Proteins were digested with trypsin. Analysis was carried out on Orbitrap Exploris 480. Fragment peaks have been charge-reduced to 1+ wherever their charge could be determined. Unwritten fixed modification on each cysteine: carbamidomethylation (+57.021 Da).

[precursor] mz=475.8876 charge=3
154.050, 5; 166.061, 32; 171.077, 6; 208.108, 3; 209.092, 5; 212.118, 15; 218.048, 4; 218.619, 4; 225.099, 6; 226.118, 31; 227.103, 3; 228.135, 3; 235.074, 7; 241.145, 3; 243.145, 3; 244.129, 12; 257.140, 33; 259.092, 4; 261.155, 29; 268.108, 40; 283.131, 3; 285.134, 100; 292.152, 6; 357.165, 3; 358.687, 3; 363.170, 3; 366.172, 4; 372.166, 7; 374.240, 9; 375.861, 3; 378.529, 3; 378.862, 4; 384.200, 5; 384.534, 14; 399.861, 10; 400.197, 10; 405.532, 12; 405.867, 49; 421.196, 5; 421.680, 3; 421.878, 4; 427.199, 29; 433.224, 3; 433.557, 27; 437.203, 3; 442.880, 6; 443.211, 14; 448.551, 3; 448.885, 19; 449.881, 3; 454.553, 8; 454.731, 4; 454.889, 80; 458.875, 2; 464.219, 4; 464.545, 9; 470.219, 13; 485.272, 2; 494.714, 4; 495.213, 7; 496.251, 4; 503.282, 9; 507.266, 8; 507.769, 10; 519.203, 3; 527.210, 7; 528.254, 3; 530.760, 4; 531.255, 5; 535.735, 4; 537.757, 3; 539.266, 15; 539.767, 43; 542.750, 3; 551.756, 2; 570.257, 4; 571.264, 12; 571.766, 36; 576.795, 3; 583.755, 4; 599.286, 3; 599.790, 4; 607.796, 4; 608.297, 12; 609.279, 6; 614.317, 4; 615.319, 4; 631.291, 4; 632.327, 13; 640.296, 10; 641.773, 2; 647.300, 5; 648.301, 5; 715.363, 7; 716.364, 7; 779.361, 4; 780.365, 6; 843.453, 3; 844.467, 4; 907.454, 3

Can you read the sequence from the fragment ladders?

The precursor, m/z 475.8876 with charge state 3+, has neutral mass 1424.641 Da.

y ions read from the C-terminal end; the starting point is water plus a proton (19.018):
y2 261.155: +242.137 = a gap that fits E + L/I, or K + N (order open)
y3 374.240: +113.085 = L/I
y4 503.282: +129.042 = E
y5 632.327: +129.045 = E
y6 779.361: +147.034 = M(+15.99)
y7 907.454: +128.093 = K
From the final y ion to the full peptide (MH+): 518.19 = a gap (residues unknown)

b series read N-terminus first; origin at a proton (1.007):
b2 285.134: +284.127 = a gap that fits F + H (order open)
b3 372.166: +87.032 = S
b4 519.203: +147.037 = M(+15.99)
b5 647.300: +128.097 = K

Sequence with mass gaps: (284.127 Da)SM(ox)KM(ox)EEL(242.137 Da). Each L may be isoleucine.

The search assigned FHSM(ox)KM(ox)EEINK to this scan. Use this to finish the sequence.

284.127 Da is FH, whose residues add up to 284.127.
242.137 Da is NK, whose residues add up to 242.138.
Total: 1424.643 Da calculated, 1424.641 Da from the precursor.

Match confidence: 99%
What each peak is:
285.134 → b2+
257.140 → a2+
261.155 → y2+
539.266 → y9-CH4SO++
632.327 → y5+
571.264 → y9++
244.129 → y2-NH3+
374.240 → y3+
503.282 → y4+
454.553 → prec-CH4SO+++
372.166 → b3+
715.363 → y6-CH4SO+
647.300 → b5+
779.361 → y6+
614.317 → y5-H2O+
843.453 → y7-CH4SO+
907.454 → y7+
243.145 → y2-H2O+
363.170 → internal SM(ox)K
519.203 → b4+
485.272 → y4-H2O+